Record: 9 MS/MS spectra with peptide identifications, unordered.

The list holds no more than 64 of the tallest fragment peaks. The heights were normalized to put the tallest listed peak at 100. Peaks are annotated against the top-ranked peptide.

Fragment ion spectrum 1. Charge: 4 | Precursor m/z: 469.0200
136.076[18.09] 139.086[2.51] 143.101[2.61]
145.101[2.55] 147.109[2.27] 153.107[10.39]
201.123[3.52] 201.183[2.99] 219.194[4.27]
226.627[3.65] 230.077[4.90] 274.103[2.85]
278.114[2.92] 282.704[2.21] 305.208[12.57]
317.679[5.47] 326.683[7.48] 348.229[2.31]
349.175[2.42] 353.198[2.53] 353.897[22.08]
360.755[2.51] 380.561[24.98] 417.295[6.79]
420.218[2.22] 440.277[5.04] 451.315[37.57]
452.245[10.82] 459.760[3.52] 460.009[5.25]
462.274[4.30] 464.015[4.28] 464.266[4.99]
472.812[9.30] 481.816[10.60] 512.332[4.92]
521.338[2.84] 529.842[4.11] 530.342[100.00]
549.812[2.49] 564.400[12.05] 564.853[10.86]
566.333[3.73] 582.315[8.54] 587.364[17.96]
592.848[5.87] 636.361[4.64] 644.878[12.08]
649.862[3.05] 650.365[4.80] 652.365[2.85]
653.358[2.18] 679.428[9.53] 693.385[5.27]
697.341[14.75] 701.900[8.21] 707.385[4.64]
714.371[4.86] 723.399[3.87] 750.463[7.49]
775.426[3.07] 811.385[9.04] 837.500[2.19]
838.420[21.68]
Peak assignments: y1 451.32, y3++ 360.76, y4++ 417.30, y5++ 481.82, y6++ 530.34, y6+++ 353.90, y7++ 587.36, y8++ 644.88, y9++ 701.90, b2 582.32, b3 697.34, b4 811.39, y5-H2O++ 472.81, y6-H2O++ 521.34, y8-NH3++ 636.36, y9-NH3++ 693.39, a1 440.28, precursor-NH3++++ 464.02, int ND 230.08, immonium Y 136.08, precursor-NH3++++ isotope 464.27
Best candidate: (+304.21)-YNDNPELLRK(+304.21) as its M+3 isotope
Conf.: 0.95
Bonds covered: 8 of 9

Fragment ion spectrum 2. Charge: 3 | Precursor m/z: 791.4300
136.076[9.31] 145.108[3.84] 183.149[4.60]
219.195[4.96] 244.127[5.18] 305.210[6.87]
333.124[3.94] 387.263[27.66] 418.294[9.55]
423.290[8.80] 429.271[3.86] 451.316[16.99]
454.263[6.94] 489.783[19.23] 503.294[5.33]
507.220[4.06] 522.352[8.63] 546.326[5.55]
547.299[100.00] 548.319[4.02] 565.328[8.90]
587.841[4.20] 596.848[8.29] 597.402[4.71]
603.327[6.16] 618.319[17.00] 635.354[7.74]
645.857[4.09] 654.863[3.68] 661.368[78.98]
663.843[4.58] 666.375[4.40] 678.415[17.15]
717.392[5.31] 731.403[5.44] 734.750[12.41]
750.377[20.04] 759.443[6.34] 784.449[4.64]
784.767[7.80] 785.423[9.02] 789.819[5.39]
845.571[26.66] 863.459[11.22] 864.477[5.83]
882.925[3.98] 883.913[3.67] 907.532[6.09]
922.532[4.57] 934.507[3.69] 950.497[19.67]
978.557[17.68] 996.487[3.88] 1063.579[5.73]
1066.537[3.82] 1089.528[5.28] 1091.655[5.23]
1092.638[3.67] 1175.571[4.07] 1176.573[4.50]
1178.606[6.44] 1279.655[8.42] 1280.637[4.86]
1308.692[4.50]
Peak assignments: y4 548.32, y5 635.35, y6 750.38, y7 863.46, y8 950.50, y9 1063.58, y10 1178.61, y11 1279.66, b1 418.29, b3 666.38, b5 907.53, b6 978.56, b7 1091.66, y5-NH3 618.32, precursor-H2O+++ 784.77, immonium Y 136.08
Best candidate: (+304.21)-LTM(+15.99)LQALTDLSIDSPIYR as its M+2 isotope
Conf.: 0.99
Bonds covered: 12 of 17

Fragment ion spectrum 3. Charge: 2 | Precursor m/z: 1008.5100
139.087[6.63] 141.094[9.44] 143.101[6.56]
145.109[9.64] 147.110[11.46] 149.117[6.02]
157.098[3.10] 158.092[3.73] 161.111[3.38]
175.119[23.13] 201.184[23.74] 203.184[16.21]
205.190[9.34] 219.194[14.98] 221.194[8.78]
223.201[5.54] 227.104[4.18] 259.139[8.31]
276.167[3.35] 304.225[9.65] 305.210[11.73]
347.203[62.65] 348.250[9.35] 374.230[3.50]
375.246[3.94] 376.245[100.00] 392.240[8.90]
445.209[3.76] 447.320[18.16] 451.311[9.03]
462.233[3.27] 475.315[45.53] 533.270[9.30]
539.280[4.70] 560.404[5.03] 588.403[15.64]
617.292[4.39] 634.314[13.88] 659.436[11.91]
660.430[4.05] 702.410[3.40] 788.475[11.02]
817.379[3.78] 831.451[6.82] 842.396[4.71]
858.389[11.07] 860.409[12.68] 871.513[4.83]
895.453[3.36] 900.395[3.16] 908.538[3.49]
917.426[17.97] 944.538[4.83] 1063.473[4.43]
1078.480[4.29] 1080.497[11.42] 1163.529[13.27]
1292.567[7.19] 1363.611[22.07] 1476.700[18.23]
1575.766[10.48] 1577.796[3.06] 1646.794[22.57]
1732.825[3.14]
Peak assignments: y1 175.12, y2 276.17, y3 347.20, y4 462.23, y5 533.27, y6 634.31, y8 860.41, y9 917.43, y10 1080.50, b1 376.25, b2 475.32, b3 588.40, b4 659.44, b5 788.48, y1-NH3 158.09, y2-NH3 259.14, y4-NH3 445.21, y6-NH3 617.29, y8-H2O 842.40, y9-NH3 900.40, y10-NH3 1063.47, y11-CH4SO 1163.53, y12-CH4SO 1292.57, y13-CH4SO 1363.61, y14-CH4SO 1476.70, y15-CH4SO 1575.77, b6-CH4SO 871.51, a1 348.25, a2 447.32, a3 560.40, int PE 227.10, tag ion 305.21
Best candidate: (+304.21)-AVLAEM(+15.99)YGPETADATR as its M+1 isotope
Conf.: 0.99
Bonds covered: 14 of 15

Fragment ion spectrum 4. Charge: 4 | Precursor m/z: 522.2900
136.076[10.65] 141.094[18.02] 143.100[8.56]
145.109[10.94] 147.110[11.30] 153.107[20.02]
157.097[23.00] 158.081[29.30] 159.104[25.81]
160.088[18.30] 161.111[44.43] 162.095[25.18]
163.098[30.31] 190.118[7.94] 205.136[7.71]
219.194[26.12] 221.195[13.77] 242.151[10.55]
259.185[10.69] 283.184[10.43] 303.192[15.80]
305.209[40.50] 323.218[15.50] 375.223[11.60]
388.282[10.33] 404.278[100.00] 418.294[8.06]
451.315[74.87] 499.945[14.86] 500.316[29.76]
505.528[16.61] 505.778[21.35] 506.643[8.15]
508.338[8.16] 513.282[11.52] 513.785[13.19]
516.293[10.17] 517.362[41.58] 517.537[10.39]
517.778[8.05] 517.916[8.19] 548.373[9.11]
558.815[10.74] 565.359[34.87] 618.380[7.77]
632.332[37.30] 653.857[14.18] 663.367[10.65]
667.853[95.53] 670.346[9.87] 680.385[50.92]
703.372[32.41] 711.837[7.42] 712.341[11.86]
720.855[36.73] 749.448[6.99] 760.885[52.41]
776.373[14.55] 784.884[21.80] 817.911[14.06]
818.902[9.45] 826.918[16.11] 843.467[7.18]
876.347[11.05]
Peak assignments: y1 451.32, y2 565.36, y2++ 283.18, y3 680.39, y10++ 720.86, y11++ 784.88, b1 404.28, b2 517.36, b7++ 558.82, b8++ 632.33, b9++ 667.85, b10++ 703.37, b11++ 760.89, b12++ 817.91, y3-NH3 663.37, y10-NH3++ 712.34, y11-NH3++ 776.37, precursor-H2O++++ 517.54, precursor-NH3++++ 517.78, int LQ 242.15, tag ion 305.21
Best candidate: (+304.21)-VLQGEREM(+15.99)AADNK(+304.21) as its M+1 isotope
Conf.: 0.99
Bonds covered: 9 of 12

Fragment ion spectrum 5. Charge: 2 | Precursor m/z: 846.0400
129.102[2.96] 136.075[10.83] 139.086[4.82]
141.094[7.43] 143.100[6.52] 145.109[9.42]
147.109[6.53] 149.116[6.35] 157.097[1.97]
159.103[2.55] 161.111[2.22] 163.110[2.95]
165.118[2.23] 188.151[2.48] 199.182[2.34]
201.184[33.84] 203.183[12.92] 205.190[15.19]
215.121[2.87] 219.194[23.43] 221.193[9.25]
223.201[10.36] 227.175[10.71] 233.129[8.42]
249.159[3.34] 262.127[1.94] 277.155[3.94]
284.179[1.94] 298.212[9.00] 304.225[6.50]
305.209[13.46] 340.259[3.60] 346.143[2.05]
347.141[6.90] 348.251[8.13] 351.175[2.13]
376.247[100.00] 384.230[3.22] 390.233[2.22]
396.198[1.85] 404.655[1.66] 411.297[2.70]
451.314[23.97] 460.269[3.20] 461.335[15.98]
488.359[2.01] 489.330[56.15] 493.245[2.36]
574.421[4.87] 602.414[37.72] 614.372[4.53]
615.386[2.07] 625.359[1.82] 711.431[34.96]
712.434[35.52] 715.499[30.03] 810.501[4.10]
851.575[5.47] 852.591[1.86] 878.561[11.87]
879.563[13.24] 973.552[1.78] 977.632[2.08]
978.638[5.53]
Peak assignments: y1 451.31, y2 614.37, y3 711.43, y4 810.50, y5 973.55, b1 376.25, b2 489.33, b3 602.41, b4 715.50, b5 878.56, b6 977.63, a1 348.25, a2 461.34, a3 574.42, int II 227.18, int LY-CO 249.16, int LY 277.16, int IIL 340.26, int ILY 390.23, immonium Y 136.08, tag ion 305.21, y3 isotope 712.43, b5 isotope 879.56, b6 isotope 978.64
Best candidate: (+304.21)-AIILYVPYK(+304.21) as its M+3 isotope
Conf.: 0.99
Bonds covered: 8 of 8

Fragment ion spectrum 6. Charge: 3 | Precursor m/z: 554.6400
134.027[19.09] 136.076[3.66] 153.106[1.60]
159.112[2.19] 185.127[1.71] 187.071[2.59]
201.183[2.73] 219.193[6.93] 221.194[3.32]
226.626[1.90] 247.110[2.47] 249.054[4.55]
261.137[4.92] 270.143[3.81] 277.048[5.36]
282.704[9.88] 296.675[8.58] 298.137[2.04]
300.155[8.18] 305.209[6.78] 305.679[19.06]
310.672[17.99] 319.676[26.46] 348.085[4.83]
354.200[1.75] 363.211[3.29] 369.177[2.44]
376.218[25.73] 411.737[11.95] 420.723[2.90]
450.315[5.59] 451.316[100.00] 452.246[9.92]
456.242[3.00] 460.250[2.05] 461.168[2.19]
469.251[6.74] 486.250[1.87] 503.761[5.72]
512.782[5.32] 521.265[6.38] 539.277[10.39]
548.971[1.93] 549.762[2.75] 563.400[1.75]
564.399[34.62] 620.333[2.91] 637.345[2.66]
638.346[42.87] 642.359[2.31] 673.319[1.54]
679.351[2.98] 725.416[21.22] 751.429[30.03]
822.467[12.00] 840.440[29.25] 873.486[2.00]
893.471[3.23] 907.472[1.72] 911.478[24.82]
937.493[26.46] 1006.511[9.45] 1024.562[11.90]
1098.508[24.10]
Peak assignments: y1 451.32, y2 564.40, y2++ 282.70, b1 452.25, b2 539.28, b3 638.35, b4 751.43, b5 822.47, b6 937.49, y5-NH3 893.47, b2-H2O 521.27, b3-H2O 620.33, int LA 185.13, int AD 187.07, int LAD 300.16, tag ion 305.21
Best candidate: (+304.21)-M(+15.99)SVLADC(+57.02)LK(+304.21) as its M+1 isotope
Conf.: 0.99
Bonds covered: 8 of 8

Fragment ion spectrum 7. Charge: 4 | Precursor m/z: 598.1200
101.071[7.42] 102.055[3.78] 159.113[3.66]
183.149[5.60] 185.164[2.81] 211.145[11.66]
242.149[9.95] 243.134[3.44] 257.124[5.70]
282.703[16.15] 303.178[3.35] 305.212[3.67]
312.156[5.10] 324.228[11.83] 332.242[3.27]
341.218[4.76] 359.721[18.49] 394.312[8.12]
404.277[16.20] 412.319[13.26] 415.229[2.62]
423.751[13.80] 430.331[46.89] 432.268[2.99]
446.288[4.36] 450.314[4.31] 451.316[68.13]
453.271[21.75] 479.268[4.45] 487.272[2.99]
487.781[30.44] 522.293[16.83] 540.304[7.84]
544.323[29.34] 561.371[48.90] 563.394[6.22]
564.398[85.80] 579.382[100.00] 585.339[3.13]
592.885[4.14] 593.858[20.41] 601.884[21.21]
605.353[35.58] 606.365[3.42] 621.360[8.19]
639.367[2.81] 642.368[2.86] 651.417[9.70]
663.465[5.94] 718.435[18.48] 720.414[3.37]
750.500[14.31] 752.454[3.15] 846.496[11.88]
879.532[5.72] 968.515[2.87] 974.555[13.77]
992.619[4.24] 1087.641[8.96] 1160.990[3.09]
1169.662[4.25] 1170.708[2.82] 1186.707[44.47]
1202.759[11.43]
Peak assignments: y1 451.32, y2 564.40, y2++ 282.70, y3 663.47, y3++ 332.24, y4 750.50, y5 879.53, y6 992.62, y8 1202.76, y8++ 601.88, y9++ 651.42, b1 404.28, b3 605.35, b4 718.44, b5 846.50, b6 974.56, b7 1087.64, b8 1186.71, y8-H2O++ 592.89, b8-NH3 1169.66, int PL-CO 183.15, int PL 211.15, int LQ 242.15, int LE 243.13, int QQ 257.12, int PLL 324.23, int QLV 341.22, int PLLE 453.27, int PLLES 540.30, int PLLESV 639.37, immonium Q 101.07, immonium E 102.06, tag ion 305.21
Best candidate: (+304.21)-VSNLQQLVPLLESVIK(+304.21) as its M+1 isotope
Conf.: 0.99
Bonds covered: 13 of 15

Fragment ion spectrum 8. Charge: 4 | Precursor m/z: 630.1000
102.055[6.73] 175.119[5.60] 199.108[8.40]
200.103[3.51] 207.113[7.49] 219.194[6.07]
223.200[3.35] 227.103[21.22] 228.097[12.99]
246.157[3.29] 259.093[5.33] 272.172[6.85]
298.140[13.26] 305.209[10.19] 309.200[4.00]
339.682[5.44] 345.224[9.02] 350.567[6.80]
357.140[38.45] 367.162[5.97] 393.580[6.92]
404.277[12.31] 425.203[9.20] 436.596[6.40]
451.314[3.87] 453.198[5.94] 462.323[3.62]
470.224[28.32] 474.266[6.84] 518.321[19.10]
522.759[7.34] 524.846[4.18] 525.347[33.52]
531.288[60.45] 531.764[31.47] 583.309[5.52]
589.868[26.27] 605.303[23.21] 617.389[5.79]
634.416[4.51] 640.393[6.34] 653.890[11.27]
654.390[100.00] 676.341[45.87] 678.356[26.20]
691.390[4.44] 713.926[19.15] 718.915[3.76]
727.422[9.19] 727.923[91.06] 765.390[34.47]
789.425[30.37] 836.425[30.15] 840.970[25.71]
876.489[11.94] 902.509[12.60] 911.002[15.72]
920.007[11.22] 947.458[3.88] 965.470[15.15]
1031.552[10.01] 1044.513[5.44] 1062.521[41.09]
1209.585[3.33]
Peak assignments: y1 175.12, y2 246.16, y3 345.22, y4 474.27, y5 531.29, y6 678.36, y6++ 339.68, y7 765.39, y8 836.43, y9 965.47, y10 1062.52, y10++ 531.76, y11 1209.59, y11++ 605.30, b1 404.28, b2 518.32, b3 617.39, b4++ 525.35, b5++ 589.87, b6++ 654.39, b7++ 727.92, b9++ 840.97, b10++ 876.49, b11++ 920.01, y9-H2O 947.46, y10-H2O 1044.51, y10-H2O++ 522.76, b7-H2O++ 718.92, b11-H2O++ 911.00, int PE-CO 199.11, int PE 227.10, int EE 259.09, int PEA 298.14, int K(+304.21)EE 691.39, immonium E 102.06
Best candidate: (+304.21)-VNVK(+304.21)EEFPEASFGEVAR as its M+1 isotope
Conf.: 0.99
Bonds covered: 16 of 16

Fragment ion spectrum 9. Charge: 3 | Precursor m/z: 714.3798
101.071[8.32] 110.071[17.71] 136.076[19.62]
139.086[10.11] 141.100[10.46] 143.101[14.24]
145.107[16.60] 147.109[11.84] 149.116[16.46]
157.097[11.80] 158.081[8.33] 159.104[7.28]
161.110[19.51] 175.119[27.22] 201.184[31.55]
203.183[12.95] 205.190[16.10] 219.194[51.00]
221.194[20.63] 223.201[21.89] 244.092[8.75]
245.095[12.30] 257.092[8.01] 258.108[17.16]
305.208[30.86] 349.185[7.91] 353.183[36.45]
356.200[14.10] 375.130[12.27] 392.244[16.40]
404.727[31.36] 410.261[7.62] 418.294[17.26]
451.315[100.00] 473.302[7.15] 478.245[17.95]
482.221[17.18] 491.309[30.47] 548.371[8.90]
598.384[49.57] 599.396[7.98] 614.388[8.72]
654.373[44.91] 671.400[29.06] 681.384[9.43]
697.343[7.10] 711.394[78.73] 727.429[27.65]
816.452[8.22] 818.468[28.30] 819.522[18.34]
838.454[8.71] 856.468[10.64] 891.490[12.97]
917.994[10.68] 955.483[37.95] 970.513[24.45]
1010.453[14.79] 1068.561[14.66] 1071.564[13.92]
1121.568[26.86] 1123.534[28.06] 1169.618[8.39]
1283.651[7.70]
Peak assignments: y1 451.32, y2 598.38, y3 727.43, y4 856.47, y5 970.51, y6 1071.56, b1 392.24, b2 491.31, b3 654.37, b4 711.39, b6 955.48, b7 1068.56, b8 1169.62, b9 1283.65, y4-H2O 838.45, b2-H2O 473.30, b6-CH4SO 891.49, immonium Y 136.08
Best candidate: (+304.21)-SVYGPM(+15.99)LTNQ(+0.98)EFK(+304.21) as its M+2 isotope
Conf.: 0.85
Next best: anything else (confidence 0.15)
Bonds covered: 11 of 12

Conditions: Material from Phaeodactylum tricornutum was analysed. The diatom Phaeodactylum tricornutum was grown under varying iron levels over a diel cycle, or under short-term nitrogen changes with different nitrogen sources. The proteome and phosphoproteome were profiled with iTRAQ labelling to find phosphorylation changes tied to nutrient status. Proteolysis was carried out with trypsin. Instrument for these spectra: LTQ Orbitrap Velos.